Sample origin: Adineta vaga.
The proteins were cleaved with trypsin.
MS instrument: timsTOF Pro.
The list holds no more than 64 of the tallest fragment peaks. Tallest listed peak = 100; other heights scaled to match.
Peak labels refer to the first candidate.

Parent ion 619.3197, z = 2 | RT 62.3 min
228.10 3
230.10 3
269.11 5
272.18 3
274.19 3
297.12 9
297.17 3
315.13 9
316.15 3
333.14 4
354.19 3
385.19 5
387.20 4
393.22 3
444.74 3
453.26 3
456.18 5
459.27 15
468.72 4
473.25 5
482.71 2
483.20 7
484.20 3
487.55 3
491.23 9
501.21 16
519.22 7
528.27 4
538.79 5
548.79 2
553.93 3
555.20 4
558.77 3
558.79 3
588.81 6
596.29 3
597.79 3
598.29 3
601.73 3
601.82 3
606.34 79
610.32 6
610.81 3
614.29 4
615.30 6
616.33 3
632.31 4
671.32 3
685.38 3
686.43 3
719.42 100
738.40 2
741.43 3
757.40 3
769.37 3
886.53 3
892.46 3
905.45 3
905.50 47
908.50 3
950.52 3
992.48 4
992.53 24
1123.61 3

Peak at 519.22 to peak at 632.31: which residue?
The observed gap, 113.09, agrees with the residue mass of leucine or isoleucine (L/I), 113.08.

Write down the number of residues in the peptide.
11 amino acid residues.

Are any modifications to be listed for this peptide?
No, there is none to report.

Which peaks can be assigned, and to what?
274.19 y2 | 459.27 y4 | 606.34 y5 | 719.42 y6 | 905.50 y7 | 453.26 y7²⁺ | 992.53 y8 | 333.14 b4 | 519.22 b5 | 632.31 b6 | 444.74 y7-NH3²⁺ | 538.79 y9-NH3²⁺ | 228.10 b3-H2O | 315.13 b4-H2O | 501.21 b5-H2O | 614.29 b6-H2O | 491.23 a5 | 610.32 p-H2O²⁺ | 610.81 p-NH3²⁺

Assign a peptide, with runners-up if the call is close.
SGTSWLFNAVR - 0.99

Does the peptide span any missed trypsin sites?
No missed sites.

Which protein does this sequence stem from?
Sulfotransferase domain-containing protein (EDS130_LOCUS5385, A0A813TNQ3, Adineta ricciae), residues 68 to 78 (not unique: other genes encoding it, 1).

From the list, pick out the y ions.
y2, y4, y5, y6, y7 and y8.

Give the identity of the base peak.
The peak at m/z 719.42 is the ion y6, which here means the last 6 residues (LFNAVR), charge 1+.